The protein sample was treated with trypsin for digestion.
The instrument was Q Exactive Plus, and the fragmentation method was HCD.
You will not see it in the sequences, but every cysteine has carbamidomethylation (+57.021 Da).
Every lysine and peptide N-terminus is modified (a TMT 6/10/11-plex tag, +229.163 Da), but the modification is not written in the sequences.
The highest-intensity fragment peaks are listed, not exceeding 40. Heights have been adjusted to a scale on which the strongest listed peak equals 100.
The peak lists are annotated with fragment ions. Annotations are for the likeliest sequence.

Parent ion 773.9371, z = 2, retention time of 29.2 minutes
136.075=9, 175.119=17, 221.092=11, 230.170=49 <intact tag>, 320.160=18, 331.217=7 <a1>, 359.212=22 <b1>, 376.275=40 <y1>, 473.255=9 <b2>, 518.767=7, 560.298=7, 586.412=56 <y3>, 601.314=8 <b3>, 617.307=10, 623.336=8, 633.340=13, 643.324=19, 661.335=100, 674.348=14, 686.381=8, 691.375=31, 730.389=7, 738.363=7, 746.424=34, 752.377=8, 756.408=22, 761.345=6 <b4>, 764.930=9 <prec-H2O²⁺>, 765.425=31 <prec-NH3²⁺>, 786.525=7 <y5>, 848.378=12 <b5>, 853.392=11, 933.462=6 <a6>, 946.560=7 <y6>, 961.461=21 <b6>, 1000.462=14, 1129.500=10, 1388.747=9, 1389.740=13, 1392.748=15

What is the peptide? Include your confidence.
ENQCSLPLK
Estimated confidence: very high, 99%

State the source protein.
HD domain-containing protein (E8L03_05645, A0ABX6NDX7), residues 374 to 382 (not unique: other genes encoding it, 1).

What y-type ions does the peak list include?
y1, y3, y5 and y6.

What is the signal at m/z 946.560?
The signal at m/z 946.560 is annotated y6: the last 6 residues (CSLPLK), charge 1+.